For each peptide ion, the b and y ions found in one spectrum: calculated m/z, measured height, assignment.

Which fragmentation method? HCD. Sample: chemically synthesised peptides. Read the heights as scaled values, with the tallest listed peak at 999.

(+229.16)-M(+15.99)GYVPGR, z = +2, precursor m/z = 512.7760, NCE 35
175.119   999 y1
648.346   671 y6
696.359   528 b4
329.193   485 y3
597.290   300 b3
377.206   143 b1
428.262   143 y4
591.325   100 y5
434.227   71 b2
232.140   57 y2

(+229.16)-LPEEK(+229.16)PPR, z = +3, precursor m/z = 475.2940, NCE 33
541.314   999 y7++
528.329   859 b5++
343.254   480 b1
363.745   440 y4++
428.266   290 y5++
369.224   180 y3
175.119   150 y1
569.350   140 b3
698.392   100 b4
576.855   70 b6++
272.172   20 y2
492.787   20 y6++
1081.620   20 y7

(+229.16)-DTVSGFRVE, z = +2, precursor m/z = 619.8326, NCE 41
894.468   999 y8
689.367   959 b5
345.197   509 b1
446.245   500 b2
545.313   440 b3
496.772   400 b7++
632.345   390 b4
694.352   230 y6
836.435   230 b6
793.420   150 y7
607.320   130 y5
148.060   120 y1
247.129   110 y2
550.298   80 y4

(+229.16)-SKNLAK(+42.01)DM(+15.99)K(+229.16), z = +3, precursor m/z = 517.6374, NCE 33
559.340   999 b3
638.338   909 y3
743.461   490 b5
808.444   470 y4
404.725   450 y4++
523.311   450 y2
376.276   400 y1
445.297   380 b2
672.424   330 b4
879.481   210 y5
457.287   160 b6++
440.244   140 y5++
280.174   120 b3++
336.716   80 b4++
319.673   70 y3++
372.234   60 b5++
514.801   50 b7++
913.567   50 b6
496.786   30 y6++
262.159   20 y2++
223.152   10 b2++
553.807   10 y7++

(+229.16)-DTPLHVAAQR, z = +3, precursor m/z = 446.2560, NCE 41
446.245   999 b2
445.252   609 y4
656.382   529 b4
544.320   490 y5
345.197   350 b1
175.119   310 y1
681.379   130 y6
374.215   120 y3
543.298   100 b3
397.224   70 b5++
303.178   40 y2
341.193   40 y6++
397.735   30 y7++
794.463   20 y7
446.758   10 b6++